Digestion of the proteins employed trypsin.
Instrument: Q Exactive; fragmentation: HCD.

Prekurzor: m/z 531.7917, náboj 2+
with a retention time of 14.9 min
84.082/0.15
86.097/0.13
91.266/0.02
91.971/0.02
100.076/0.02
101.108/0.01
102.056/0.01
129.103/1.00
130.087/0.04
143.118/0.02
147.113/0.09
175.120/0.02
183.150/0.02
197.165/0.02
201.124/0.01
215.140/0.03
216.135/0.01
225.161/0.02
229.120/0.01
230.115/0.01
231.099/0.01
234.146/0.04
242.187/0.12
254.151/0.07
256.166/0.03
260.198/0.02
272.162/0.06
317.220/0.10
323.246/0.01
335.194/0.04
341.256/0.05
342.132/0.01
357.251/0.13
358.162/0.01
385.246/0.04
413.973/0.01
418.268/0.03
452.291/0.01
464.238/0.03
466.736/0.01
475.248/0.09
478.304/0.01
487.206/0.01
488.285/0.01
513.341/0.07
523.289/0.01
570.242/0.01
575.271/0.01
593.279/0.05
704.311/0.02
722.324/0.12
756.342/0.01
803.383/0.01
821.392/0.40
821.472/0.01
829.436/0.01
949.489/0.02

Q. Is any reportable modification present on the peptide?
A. No, there is none to report.

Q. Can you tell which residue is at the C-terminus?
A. K, lysine.

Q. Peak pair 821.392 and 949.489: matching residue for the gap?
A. The residue matching the gap of 128.097 is lysine (K), residue mass 128.095.

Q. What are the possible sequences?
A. LKVEEETSK
Confidence in the match: 99%
Next best: none close

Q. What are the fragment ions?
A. 84.082 K-NH3 immonium; 86.097 L/I immonium; 101.108 K immonium; 102.056 E immonium; 129.103 y1-H2O; 130.087 y1-NH3; 147.113 y1; 216.135 y2-H2O; 225.161 b2-NH3; 234.146 y2; 242.187 b2; 323.246 b3-H2O; 335.194 y3; 341.256 b3; 358.162 int(VEE); 452.291 b4-H2O; 464.238 y4; 466.736 y8-NH3++; 475.248 y8++; 487.206 int(VEEE); 575.271 y5-H2O; 593.279 y5; 704.311 y6-H2O; 722.324 y6; 803.383 y7-H2O; 821.392 y7; 829.436 b7; 949.489 y8